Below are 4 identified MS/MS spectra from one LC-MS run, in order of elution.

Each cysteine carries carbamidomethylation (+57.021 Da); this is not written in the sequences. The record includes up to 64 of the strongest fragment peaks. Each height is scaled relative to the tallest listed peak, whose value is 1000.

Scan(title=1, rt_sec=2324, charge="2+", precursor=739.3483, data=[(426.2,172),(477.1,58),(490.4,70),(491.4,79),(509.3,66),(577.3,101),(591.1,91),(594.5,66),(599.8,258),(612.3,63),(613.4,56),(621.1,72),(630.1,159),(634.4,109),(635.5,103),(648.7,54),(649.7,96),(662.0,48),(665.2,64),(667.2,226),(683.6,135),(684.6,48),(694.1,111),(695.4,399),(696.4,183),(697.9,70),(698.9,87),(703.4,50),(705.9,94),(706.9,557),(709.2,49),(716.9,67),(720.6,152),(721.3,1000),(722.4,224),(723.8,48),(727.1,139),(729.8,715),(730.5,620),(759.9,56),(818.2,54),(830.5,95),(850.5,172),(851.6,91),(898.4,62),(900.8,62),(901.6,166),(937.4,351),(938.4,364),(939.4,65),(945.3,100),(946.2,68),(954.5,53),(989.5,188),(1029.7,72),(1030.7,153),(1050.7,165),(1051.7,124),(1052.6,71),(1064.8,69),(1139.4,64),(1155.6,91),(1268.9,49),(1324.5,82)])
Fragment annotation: 426.2 is y4; 683.6 is y6 +QE; 830.5 is y7 +F; 901.6 is y8 +A; 1030.7 is y9 +E; 577.3 is b5; 1139.4 is b10; 730.5 is precursor-H2O²⁺; 684.6 is y6 isotope
Top hit: SMTQEAFQESSVK(+6.02) (confident, 99%)
Mods: a heavy SILAC label on K13
Monoisotopic mass: 1476.6862 Da
Matched intensity: 16%
Cleavages seen: 6 of 12
Species: Mus musculus

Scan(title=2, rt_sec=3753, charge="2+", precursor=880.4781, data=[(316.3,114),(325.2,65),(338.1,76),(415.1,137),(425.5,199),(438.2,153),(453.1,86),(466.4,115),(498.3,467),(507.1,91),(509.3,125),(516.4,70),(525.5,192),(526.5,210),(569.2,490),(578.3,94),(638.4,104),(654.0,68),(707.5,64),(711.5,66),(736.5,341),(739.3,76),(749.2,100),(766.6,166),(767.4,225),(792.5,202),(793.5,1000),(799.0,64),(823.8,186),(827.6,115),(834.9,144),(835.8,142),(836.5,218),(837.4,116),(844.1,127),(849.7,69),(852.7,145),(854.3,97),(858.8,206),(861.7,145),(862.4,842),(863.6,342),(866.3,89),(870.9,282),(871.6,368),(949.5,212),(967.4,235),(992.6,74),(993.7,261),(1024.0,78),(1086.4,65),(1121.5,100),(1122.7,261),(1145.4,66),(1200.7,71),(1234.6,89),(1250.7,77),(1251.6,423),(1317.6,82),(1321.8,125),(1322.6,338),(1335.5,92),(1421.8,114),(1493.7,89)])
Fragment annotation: 338.1 is y3 +ANK(+6.02); 425.5 is y4 +S; 526.5 is y5 +T; 736.5 is y7 +PL; 793.5 is y8 +G; 993.7 is y10 +IS; 1122.7 is y11 +E; 1251.6 is y12 +E; 1322.6 is y13 +A; 1421.8 is y14 +V; 711.5 is y14²⁺; 438.2 is b4; 509.3 is b5 +A; 638.4 is b6 +E; 767.4 is b7 +E; 967.4 is b9 +IS; 1121.5 is b11 +GP; 1234.6 is b12 +L; 1493.7 is b15 +TSA; 862.4 is b8-H2O; 949.5 is b9-H2O; 1317.6 is b13-H2O; 739.3 is a7; 871.6 is precursor-H2O²⁺; 863.6 is b8-H2O isotope
Top hit: LPQVAEEISGPLTSANK(+6.02) (probable, 95%)
Mods: a heavy SILAC label on K17
Monoisotopic mass: 1758.9459 Da
Matched intensity: 54%
Cleavages seen: 12 of 16
Species: Mus musculus

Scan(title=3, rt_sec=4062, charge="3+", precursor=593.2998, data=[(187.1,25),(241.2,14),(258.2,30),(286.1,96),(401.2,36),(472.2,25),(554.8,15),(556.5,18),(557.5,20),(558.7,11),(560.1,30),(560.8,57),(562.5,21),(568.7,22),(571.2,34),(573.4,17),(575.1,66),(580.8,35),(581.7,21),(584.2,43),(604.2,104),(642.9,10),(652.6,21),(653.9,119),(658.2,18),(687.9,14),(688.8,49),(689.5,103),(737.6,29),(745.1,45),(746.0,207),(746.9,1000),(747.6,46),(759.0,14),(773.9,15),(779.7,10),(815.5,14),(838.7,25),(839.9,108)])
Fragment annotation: 560.8 is y10²⁺; 604.2 is y11²⁺ +S; 653.9 is y12²⁺ +V; 689.5 is y13²⁺ +A; 746.9 is y14²⁺ +D; 839.9 is y15²⁺ +W; 286.1 is b2 +VW; 401.2 is b3 +D; 472.2 is b4 +A; 571.2 is b5 +V; 258.2 is a2
Top hit: VWDAVSGDELMTLAHK(+6.02) (probable, 90%)
Mods: a heavy SILAC label on K16
Monoisotopic mass: 1776.8812 Da
Matched intensity: 66%
Cleavages seen: 6 of 15
Species: Mus musculus

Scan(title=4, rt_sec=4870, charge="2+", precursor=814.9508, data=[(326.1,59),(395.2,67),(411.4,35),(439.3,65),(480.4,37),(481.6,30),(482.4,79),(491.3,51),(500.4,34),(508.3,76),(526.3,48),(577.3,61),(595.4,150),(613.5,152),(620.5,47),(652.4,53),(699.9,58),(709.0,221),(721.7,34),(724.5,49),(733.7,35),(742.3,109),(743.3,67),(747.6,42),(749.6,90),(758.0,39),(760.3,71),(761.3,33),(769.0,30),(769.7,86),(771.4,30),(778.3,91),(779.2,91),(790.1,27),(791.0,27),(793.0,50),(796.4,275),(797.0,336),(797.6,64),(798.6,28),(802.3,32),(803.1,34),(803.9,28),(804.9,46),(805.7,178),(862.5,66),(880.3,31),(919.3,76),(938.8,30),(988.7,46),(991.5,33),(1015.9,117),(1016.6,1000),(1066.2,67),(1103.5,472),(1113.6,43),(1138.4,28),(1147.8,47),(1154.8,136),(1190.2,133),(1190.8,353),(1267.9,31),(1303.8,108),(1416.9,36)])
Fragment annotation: 491.3 is y3 +FYR(+6.02); 620.5 is y4 +E; 862.5 is y6 +LE; 1016.6 is y8 +PG; 1103.5 is y9 +S; 1190.8 is y10 +S; 1303.8 is y11 +L; 652.4 is y11²⁺; 1416.9 is y12 +L; 709.0 is y12²⁺; 439.3 is b4; 526.3 is b5 +S; 613.5 is b6 +S; 595.4 is b6-H2O; 991.5 is b10-H2O; 1267.9 is b12-H2O; 411.4 is a4; 749.6 is y5 or b8-H2O; 805.7 is precursor-H2O²⁺
Top hit: VLLLSSPGLEEFYR(+6.02) (confident, 99%)
Mods: a heavy SILAC label on R14
Monoisotopic mass: 1627.8917 Da
Matched intensity: 51%
Cleavages seen: 8 of 13
Species: Mus musculus

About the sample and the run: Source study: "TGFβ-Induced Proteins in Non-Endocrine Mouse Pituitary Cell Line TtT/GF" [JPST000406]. Material from Mus musculus was analysed. TtT/GF cells SILAC-labelled (light Arg/Lys vs 13C6 Arg/Lys); vehicle (light) mixed with TGFβ or SB431542 (heavy) samples; proteins fractionated into about 24 fractions; LC-MS/MS on LTQ Orbitrap. Recorded for this sample: strain: TtT/GF; material: cultured cells; silac mix: vehicle (light) and SB431542 TGFβ receptor I inhibitor (heavy); fraction: fraction 4. The sample was digested using trypsin. For these measurements the instrument was LTQ Orbitrap. Fragment m/z values are accurate only to about 0.5.